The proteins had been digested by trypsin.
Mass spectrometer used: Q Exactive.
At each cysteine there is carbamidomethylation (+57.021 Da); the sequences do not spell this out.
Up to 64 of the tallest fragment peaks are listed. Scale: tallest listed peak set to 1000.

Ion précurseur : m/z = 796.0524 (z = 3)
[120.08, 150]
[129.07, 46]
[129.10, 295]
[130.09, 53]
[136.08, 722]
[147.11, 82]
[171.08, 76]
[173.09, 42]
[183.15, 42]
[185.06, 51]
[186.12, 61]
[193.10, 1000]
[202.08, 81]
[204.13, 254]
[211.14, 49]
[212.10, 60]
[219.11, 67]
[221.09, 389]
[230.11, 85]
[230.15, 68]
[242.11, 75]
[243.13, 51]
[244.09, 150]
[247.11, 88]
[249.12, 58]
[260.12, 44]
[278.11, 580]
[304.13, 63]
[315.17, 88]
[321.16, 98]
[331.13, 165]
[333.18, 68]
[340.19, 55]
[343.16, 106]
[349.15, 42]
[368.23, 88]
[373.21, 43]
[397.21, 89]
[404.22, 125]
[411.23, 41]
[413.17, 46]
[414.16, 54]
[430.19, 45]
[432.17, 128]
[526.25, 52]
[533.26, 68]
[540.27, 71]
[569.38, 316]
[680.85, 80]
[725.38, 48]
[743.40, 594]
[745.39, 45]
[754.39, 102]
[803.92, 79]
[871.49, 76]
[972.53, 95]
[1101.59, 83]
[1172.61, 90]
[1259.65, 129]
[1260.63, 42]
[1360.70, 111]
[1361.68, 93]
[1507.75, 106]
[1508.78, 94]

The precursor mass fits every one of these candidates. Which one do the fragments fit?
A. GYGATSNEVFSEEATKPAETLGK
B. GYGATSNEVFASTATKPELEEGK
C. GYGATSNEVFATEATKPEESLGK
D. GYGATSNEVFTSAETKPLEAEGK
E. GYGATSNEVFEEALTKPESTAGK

Candidate D, GYGATSNEVFTSAETKPLEAEGK.

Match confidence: 99%
Assigned peaks:
147.11	y1
204.13	y2
333.18	y3
404.22	y4
533.26	y5
743.40	y7
871.49	y8
972.53	y9
1101.59	y10
1172.61	y11
1259.65	y12
1360.70	y13
680.85	y13++
1507.75	y14
754.39	y14++
803.92	y15++
221.09	b2
278.11	b3
349.15	b4
129.10	y1-H2O
130.09	y1-NH3
186.12	y2-H2O
315.17	y3-H2O
725.38	y7-H2O
745.39	y14-H2O++
193.10	a2
321.16	a4
129.07	internal-GA
173.09	internal-AT
183.15	internal-PL-CO
202.08	internal-SN
211.14	internal-PL
212.10	internal-GAT-H2O
230.11	internal-GAT
230.15	internal-TK
242.11	internal-ATS-H2O
243.13	internal-LE
244.09	internal-NE
249.12	internal-FT
260.12	internal-ATS
331.13	internal-SNE
340.19	internal-PLE
343.16	internal-NEV
411.23	internal-PLEA
430.19	internal-SNEV
432.17	internal-TSNE
540.27	internal-PLEAE
120.08	imm(F)
136.08	imm(Y)